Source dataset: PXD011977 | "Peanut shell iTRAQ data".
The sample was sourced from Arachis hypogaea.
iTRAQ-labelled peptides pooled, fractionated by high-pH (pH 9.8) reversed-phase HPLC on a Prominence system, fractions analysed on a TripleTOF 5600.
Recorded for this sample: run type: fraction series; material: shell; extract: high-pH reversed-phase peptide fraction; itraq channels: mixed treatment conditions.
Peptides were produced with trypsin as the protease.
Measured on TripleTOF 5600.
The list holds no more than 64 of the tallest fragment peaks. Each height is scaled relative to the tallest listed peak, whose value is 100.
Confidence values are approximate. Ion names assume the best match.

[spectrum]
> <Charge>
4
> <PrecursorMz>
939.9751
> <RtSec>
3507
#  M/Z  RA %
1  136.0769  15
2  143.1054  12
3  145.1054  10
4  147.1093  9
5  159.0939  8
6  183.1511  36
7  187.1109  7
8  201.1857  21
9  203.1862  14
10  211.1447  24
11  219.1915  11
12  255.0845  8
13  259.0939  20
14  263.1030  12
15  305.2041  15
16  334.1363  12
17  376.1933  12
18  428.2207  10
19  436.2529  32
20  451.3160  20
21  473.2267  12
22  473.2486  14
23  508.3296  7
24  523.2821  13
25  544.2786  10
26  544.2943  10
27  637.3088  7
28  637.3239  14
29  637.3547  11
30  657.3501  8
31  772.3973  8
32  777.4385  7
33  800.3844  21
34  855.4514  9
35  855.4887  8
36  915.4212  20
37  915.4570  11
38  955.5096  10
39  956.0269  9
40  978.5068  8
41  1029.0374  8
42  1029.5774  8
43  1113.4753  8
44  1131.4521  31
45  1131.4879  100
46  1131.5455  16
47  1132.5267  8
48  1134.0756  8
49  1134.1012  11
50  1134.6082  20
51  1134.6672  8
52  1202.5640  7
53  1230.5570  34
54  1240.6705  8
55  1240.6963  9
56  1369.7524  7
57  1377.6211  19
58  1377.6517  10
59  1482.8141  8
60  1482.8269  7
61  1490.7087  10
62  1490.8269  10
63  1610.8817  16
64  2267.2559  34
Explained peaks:
  451.32 y1
  508.33 y2
  855.49 y5
  1240.70 y9
  1369.75 y10
  1482.83 y11
  1610.88 y12
  955.51 y15^2+
  637.35 y15^3+
  1029.04 y16^2+
  2267.26 y18
  1134.10 y18^2+
  436.25 b1
  523.28 b2
  637.32 b3
  800.38 b4
  915.42 b5
  1131.49 b7
  1230.56 b8
  1377.62 b9
  1490.71 b10
  1113.48 b7-H2O
  772.40 a4
  1202.56 a8
  183.15 int LP-CO
  211.14 int LP
  263.10 int FD
  334.14 int FDA
  544.28 int PIFDA
  657.35 int PIFDAI
  136.08 Imm-Y
  956.03 y15^2+ isotope
  1134.61 y18^2+ isotope
Putative peptide: [iTRAQ8plex]-MSNYDTDVFLPIFDAIQLETGARPYSGK[iTRAQ8plex], 99%
Mods: an iTRAQ 8-plex tag on the N-terminus and an iTRAQ 8-plex tag on K28
Elemental formula: C156[13C]14H262N40[15N]2O51S
Theoretical neutral mass: 3755.9330 Da
Cleavages seen: 18 of 27
Neutral mass: 3755.871 Da